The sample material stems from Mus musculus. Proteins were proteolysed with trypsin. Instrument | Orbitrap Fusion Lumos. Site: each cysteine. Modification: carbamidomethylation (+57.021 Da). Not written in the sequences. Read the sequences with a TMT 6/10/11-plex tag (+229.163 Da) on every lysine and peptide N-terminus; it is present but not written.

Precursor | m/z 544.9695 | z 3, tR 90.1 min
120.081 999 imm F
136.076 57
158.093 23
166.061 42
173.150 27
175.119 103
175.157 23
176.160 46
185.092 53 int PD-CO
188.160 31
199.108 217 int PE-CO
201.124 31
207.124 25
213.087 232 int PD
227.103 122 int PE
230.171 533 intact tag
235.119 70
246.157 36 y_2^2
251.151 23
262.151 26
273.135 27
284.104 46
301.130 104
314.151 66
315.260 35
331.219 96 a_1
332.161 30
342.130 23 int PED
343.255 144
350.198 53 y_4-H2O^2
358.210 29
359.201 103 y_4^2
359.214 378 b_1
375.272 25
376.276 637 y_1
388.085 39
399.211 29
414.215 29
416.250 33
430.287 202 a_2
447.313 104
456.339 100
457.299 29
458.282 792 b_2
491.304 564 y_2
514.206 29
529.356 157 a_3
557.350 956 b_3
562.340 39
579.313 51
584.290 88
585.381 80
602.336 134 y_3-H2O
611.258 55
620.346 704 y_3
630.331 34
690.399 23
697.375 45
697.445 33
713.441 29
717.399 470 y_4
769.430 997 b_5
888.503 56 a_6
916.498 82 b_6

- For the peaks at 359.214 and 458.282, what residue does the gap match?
  The residue mass of valine (V) is 99.068, which matches the gap of 99.068.

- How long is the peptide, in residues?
  It has 10 residues.

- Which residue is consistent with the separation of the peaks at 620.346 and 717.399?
  The distance between the peaks is 97.053, which fits the residue mass of proline (P), 97.053.

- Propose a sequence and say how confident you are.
  EVVPDFPEDK, 0.99

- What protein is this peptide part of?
  Microtubule-associated protein 1A (Map1a, Q9QYR6), residues 593 to 602.

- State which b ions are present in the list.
  b1, b2, b3, b5 and b6.